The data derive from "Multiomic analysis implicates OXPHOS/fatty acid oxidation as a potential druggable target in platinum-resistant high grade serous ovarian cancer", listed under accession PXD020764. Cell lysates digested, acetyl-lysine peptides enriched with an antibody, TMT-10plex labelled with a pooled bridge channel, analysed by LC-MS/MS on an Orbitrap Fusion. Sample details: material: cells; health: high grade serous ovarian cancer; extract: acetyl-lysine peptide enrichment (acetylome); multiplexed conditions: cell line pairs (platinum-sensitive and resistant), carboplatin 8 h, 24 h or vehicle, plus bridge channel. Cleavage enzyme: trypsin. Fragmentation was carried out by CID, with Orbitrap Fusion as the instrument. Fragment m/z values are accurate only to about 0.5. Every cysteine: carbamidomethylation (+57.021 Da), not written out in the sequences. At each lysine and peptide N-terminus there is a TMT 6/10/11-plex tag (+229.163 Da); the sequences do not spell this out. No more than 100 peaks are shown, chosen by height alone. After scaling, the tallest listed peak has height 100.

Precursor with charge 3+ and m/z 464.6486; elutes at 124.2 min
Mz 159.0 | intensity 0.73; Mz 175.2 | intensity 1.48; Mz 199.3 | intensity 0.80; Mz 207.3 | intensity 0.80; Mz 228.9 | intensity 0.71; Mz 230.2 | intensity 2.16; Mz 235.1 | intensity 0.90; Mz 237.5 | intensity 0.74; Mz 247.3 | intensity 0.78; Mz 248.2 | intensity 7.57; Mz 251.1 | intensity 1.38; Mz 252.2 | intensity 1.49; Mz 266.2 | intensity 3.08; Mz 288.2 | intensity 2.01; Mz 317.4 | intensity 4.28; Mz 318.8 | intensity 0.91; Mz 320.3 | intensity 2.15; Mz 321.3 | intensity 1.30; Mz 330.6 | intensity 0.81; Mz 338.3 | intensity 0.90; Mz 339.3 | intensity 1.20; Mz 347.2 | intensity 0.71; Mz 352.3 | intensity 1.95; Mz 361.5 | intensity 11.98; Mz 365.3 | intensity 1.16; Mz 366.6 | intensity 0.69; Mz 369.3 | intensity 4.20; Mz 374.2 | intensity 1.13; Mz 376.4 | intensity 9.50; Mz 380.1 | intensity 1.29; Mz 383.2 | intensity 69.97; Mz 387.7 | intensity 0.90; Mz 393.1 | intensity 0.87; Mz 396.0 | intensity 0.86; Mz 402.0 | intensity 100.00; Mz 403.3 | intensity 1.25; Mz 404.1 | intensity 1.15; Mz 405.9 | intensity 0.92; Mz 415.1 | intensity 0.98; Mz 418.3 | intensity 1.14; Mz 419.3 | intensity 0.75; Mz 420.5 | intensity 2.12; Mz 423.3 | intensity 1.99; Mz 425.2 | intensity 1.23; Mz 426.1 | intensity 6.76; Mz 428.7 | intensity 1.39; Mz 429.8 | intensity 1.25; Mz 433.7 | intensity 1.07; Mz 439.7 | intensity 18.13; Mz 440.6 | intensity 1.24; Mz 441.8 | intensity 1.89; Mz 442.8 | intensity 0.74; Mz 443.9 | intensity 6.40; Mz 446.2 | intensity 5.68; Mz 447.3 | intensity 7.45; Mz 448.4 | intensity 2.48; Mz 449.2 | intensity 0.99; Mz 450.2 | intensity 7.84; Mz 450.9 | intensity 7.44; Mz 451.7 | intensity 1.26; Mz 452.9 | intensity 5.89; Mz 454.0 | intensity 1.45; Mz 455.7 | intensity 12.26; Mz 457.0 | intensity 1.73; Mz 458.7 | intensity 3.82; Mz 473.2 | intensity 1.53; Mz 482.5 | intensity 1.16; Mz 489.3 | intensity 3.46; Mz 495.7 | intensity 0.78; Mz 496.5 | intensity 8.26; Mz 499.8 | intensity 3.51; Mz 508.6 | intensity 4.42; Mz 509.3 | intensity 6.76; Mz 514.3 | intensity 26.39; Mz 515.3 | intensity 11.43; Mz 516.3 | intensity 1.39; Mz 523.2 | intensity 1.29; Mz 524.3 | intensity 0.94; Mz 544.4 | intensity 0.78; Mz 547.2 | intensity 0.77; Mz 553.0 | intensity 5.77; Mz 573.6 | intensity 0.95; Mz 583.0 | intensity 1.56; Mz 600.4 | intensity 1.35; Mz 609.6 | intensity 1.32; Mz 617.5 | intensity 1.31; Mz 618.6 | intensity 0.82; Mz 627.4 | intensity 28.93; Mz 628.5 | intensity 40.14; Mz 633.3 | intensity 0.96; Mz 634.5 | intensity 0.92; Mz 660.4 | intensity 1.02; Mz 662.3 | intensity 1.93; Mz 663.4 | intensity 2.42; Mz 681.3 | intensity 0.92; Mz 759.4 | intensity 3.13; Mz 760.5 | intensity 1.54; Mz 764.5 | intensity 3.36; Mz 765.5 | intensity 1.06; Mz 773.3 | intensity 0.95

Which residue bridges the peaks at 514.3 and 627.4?
Subtraction gives 113.1, which matches the residue mass of leucine or isoleucine (L/I) (113.1).

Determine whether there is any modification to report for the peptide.
Modifications to report: none.

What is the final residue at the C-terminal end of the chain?
R, arginine.

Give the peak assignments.
- 288.2: y2 +LR
- 514.3: y4 +LL
- 627.4: y5 +L
- 764.5: y6 +H
- 402.0: b2 +TA
- 628.5: b4 +LL
- 553.0: b8^2
- 439.7: b6^2 or y7^2

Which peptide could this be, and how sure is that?
TALLHLLLLR
Match confidence: almost certain